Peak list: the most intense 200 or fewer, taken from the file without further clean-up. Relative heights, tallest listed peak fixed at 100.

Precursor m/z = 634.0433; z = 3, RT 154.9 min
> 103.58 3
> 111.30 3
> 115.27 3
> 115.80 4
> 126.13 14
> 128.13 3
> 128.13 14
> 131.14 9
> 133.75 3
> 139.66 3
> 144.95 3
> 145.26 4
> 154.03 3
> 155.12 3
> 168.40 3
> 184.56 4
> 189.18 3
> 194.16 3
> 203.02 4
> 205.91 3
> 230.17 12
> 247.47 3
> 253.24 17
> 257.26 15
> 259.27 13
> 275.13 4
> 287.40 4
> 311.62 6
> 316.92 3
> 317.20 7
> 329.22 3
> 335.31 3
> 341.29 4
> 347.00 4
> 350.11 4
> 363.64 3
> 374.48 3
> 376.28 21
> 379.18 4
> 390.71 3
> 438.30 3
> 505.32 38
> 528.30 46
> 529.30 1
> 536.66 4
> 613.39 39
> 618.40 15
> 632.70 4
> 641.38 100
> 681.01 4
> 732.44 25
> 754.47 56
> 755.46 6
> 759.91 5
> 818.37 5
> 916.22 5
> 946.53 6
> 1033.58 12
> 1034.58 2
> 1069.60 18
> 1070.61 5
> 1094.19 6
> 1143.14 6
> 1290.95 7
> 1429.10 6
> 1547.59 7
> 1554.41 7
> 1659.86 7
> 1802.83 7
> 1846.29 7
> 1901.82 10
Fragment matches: 376.28 (y1), 505.32 (y2), 618.40 (y3), 732.44 (y4), 946.53 (y6), 1033.58 (y7), 317.20 (b1), 528.30 (b3), 641.38 (b4), 754.47 (b5), 1069.60 (b8), 613.39 (a4), 230.17 (intact tag), 126.13 (tag reporter), 128.13 (tag reporter), 128.13 (tag reporter), 131.14 (tag reporter), 529.30 (b3+i), 755.46 (b5+i), 1034.58 (y7+i), 1070.61 (b8+i)
Plausible peptides:
#1 [TMT6plex]-SPNIILSDVNIEK[TMT6plex] - 99%
PTMs: a TMT 6/10/11-plex tag on the N-terminus and a TMT 6/10/11-plex tag on K13
Chemical formula: C79[13C]8H148N18[15N]2O26
Theoretical neutral mass: 1899.1083 Da
Mass error: -0.1 ppm
Backbone bonds with an ion: 11 of 12
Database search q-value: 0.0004
Taxon: Mytilus galloprovincialis
Observed mass: 1899.108 Da

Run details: Sample organism: Mytilus galloprovincialis. The sample: run type: fraction series; material: gills; mixed conditions: control, solvent control (acetone) and TDCPP 10 µg/L at 7 and 28 days; extract: high pH reversed-phase peptide fraction; fraction: fraction 5. Peptides were generated by digestion with trypsin. Spectra were acquired on LTQ Orbitrap Elite.